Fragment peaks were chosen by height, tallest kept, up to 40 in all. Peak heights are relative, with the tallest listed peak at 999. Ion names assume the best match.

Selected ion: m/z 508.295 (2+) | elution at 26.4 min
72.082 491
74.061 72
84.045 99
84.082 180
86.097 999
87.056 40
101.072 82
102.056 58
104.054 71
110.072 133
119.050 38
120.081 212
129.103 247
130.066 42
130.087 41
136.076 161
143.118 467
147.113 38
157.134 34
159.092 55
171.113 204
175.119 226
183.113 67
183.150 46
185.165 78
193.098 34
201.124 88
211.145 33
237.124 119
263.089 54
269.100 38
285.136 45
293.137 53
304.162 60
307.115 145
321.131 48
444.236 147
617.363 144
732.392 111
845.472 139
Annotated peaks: 175.119 [y1]; 304.162 [y2]; 617.363 [y5]; 732.392 [y6]; 845.472 [y7]; 171.113 [b2]; 143.118 [a2]; 183.113 [internal-SL-H2O]; 201.124 [internal-SL]; 72.082 [imm(V)]; 84.045 [imm(E-H2O)]; 86.097 [imm(L/I)]; 102.056 [imm(E)]
Putative peptide: AVLDSLLER, 0.99
Mods: none | Molecular formula: C44H78N12O15 | Calculated mass: 1014.5710 Da | Bond coverage: 5 of 8 | Protein: Putative Uncharacterized ABC-type transport system, permease component YbbP (NITMOv2_0267, A0A0K2G6V5) | Position in protein: 74-82 | Observed mass: 1014.575 Da | Order not fixed by the main ion series: A1-V2, S5-L7

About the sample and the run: Sample origin: Nitrospira moscoviensis. Sample details: strain: M-1; genome: NZ_CP011801.1; material: cells; medium: NOB mineral salts medium with nitrite; setting: membrane bioreactor, steady state; extract: membrane protein fraction (DDM solubilised). Cleaved with trypsin. The peptides were measured on Q Exactive.